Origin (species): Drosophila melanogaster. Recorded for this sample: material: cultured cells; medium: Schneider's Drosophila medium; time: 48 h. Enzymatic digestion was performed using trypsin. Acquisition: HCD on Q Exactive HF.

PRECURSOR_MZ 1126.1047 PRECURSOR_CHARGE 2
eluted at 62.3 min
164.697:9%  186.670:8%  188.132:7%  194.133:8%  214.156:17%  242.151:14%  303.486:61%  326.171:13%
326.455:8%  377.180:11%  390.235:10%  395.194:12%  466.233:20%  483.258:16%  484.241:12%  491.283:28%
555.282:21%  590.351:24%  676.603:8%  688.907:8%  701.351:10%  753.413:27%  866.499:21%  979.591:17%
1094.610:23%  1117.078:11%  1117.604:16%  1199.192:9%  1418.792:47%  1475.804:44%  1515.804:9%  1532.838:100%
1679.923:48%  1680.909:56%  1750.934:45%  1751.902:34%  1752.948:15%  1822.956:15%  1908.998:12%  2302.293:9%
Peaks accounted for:
1532.838 y15
1679.923 y16
1418.792 y13
1750.934 y17
1475.804 y14
491.283 y5
753.413 y7
590.351 y6
1094.610 y10
555.282 b6-NH3
866.499 y8
214.156 a2
979.591 y9
483.258 b5-H2O
1117.604 p-NH3^2
242.151 b2
326.171 b3-NH3
484.241 b5-NH3
1908.998 y19
377.180 int SAAF
390.235 y4
701.351 b7-H2O
1515.804 y15-NH3
Potential peptides: {"QITSAAFGGPNLDILYVTTAAK": "99%"}
Chemical formula: C102H163N25O32 | Error: +2.3 ppm | Bonds covered: 14 of 21 | Neutral mass: 2250.195 Da